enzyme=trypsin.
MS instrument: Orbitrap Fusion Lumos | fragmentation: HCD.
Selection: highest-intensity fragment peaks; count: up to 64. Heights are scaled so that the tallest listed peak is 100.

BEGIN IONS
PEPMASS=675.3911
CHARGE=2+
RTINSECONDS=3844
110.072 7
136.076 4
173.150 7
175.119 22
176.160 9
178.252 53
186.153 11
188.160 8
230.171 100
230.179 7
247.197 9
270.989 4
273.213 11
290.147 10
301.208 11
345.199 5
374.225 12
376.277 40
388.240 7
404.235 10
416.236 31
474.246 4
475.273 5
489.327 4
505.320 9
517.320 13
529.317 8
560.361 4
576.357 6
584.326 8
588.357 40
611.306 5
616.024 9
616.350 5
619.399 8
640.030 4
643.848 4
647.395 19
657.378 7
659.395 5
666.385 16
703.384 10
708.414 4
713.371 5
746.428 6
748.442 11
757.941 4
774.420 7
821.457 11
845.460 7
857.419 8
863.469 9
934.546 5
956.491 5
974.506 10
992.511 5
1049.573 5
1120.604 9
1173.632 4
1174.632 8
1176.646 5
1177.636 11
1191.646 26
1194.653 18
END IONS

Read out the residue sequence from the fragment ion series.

Precursor (2+) at m/z 675.3911: neutral mass 1348.768 Da.

y ladder as read from the C-terminus, with water plus a proton (19.018) as the base:
y1 376.277: +357.259 = K(+229.16)
y2 505.320: +129.043 = E
y3 576.357: +71.037 = A
y4 647.395: +71.038 = A
y6 821.457: +174.062 = possibly S + S
y7 934.546: +113.089 = L/I
y8 1049.573: +115.027 = D
From: last y ion; to: whole peptide (MH+); difference: 300.20 = A with the terminal +229.16

Reading the b ions from the N-terminus, with a proton (1.007) as the start:
b1 301.208: +300.201 = A with the terminal +229.16
b2 416.236: +115.028 = D
b3 529.317: +113.081 = L/I
b4 616.350: +87.033 = S
b5 703.384: +87.034 = S
b6 774.420: +71.036 = A
b7 845.460: +71.040 = A
b8 974.506: +129.046 = E
Delta (MH+ - H2O - last b): 357.26 = K(+229.16)

The matched peptide is [TMT6plex]-ADISSAAEK[TMT6plex], calculated mass 1348.760 Da. Telling L from I takes more than these masses.

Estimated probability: 99%
Fragment assignments: {"tag ion": 230.171, "a1": 273.213, "b1": 301.208, "y1": 376.277, "a2": 388.240, "b2": 416.236, "y2": 505.320, "b3": 529.317, "y3": 576.357, "a4": 588.357, "b4": 616.350, "y4": 647.395, "precursor-H2O^2+": 666.385, "b5": 703.384, "a6": 746.428, "b6": 774.420, "y6": 821.457, "b7": 845.460, "y7": 934.546, "b8-H2O": 956.491, "b8": 974.506, "y8": 1049.573}